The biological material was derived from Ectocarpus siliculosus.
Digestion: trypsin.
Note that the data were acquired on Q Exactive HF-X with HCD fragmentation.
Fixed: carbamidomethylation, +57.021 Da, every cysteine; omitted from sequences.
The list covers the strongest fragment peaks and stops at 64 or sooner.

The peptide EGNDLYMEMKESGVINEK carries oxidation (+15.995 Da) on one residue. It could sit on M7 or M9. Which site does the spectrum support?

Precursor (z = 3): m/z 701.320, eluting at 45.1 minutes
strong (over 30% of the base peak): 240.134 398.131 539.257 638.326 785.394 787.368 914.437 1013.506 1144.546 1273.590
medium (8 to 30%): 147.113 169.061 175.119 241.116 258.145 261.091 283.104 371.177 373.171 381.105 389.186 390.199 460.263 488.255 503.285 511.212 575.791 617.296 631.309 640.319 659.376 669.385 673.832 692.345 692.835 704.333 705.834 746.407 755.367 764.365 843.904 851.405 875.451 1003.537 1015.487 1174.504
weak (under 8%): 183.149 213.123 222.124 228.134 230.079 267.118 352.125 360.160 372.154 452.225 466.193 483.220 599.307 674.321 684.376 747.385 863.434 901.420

The answer is M9, corresponding to EGNDLYMEM(ox)KESGVINEK. y10++ at 575.791 and y11++ at 640.319: consistent with M9, not with M7.

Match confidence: good, 95%
Explained peaks: y1 = 147.113; b2-H2O = 169.061; y2-H2O = 258.145; b3-H2O = 283.104; y3-NH3 = 373.171; y3 = 390.199; b4-H2O = 398.131; y4 = 503.285; b5-H2O = 511.212; y10++ = 575.791; y11-H2O++ = 631.309; y11++ = 640.319; y6 = 659.376; y12-CH4SO++ = 673.832; y12++ = 705.834; y7 = 746.407; y13-CH4SO++ = 755.367; y13++ = 787.368; y14++ = 843.904; y8 = 875.451; y15++ = 901.420; y9 = 1003.537
Probable co-eluting peptide: KEMVEFVSNYR (2+), giving y1 = 175.119; b3 = 389.186; y3 = 452.225; b4 = 488.255; y4 = 539.257; b5 = 617.296; y5 = 638.326; b6 = 764.365; y6 = 785.394; b7 = 863.434; y7 = 914.437; y8 = 1013.506; y9 = 1144.546; y10 = 1273.590